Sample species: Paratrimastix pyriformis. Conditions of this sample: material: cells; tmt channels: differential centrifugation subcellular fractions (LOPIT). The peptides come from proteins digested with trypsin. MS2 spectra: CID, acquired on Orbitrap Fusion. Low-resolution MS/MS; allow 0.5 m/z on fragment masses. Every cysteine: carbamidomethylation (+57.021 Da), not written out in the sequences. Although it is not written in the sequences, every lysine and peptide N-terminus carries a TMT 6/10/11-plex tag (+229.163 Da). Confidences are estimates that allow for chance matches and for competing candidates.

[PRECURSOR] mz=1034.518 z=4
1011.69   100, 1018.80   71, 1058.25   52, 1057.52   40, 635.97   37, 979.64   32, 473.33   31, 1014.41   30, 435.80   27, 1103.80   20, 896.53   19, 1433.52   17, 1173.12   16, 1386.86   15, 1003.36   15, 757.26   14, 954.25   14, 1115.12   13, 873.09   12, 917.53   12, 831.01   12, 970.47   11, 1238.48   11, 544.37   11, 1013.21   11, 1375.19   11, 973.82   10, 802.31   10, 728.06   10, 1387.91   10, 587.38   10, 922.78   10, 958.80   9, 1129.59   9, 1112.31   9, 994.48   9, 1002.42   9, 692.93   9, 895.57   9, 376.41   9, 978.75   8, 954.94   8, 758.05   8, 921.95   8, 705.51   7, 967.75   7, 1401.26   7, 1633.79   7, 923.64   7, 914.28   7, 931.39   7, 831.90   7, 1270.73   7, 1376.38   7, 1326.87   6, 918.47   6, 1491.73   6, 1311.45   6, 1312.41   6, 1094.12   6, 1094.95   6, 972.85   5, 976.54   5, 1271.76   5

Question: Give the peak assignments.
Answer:
y(1)+	376.41
y(2)+	473.33
y(3)+	544.37
y(6)+	917.53
y(7)+	1103.80
y(10)+	1386.86
y(13)++	958.80
y(15)++	1057.52
y(15)+++	705.51
y(16)++	1115.12
y(18)++	1238.48
y(21)++	1433.52
y(22)+++	994.48
b(1)+	587.38
b(4)++	435.80
b(7)+	1270.73
b(7)++	635.97
b(8)++	692.93
b(10)++	831.01
b(11)++	896.53
b(12)++	954.25
b(18)++	1375.19
b(23)+++	1112.31
b(13)++ or b(21)+++	1011.69
y(6)+ iso1	918.47
b(7)+ iso1	1271.76
y(10)+ iso1	1387.91

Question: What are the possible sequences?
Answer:
1. KPADWVDNEM[Oxidation]MDDPTATKPADWDEEAPK - good
2. KPADWVDNEMM[Oxidation]DDPTATKPADWDEEAPK - speculative

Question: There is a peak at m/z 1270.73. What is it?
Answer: Assignment for m/z 1270.73: b(7)+, i.e. the first 7 residues (KPADWVD), charge 1+.

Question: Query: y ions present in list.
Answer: y1, y2, y3, y6, y7, y10, y13, y15, y16, y18, y21 and y22.